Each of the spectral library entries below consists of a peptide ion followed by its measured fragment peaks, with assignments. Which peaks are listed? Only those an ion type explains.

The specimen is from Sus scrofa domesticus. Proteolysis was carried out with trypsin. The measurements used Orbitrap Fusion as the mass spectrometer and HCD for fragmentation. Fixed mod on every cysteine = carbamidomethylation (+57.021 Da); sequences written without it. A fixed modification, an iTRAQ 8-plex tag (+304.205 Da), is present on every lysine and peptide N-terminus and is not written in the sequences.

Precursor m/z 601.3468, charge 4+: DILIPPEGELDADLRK
199.108 9 (internal PE-CO)
227.103 10 (internal PE)
360.753 39 (y(3)²⁺)
413.163 5 (internal PEGE)
420.235 100 (b(1))
451.314 29 (y(1))
453.785 7 (y(5)²⁺)
505.324 7 (a(2))
516.282 6 (y(11)³⁺)
533.319 46 (b(2))
548.634 9 (y(12)³⁺)
567.845 4 (y(7)²⁺)
618.412 6 (a(3))
646.406 59 (b(3))
660.872 16 (y(9)²⁺)
720.499 10 (y(3))
725.395 11 (y(10)²⁺)
759.487 15 (b(4))
773.921 23 (y(11)²⁺)
822.448 12 (y(12)²⁺)
How sure: 99%